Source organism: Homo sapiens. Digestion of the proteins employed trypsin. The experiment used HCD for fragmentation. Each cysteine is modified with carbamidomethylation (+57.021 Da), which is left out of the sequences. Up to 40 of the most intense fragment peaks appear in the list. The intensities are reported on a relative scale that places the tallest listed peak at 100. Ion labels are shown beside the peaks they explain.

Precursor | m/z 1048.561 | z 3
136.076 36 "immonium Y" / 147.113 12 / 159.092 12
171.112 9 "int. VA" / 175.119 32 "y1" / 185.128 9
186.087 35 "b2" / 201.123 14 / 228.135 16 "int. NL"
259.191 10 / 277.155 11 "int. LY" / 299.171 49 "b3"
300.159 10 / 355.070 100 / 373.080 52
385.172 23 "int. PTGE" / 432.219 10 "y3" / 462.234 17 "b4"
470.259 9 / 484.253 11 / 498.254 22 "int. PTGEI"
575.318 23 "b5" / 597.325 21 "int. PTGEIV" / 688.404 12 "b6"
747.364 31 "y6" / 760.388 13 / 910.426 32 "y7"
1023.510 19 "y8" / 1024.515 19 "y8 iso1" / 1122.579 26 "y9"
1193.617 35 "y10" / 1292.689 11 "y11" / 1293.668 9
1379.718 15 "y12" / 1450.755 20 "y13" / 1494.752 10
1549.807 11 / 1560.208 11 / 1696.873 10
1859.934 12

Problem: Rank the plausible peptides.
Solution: ANLYLLPTGEIVYFVASVAVLYSVEEQR
How sure: very strong

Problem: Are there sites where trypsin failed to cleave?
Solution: None.

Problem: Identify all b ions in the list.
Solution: b2, b3, b4, b5 and b6.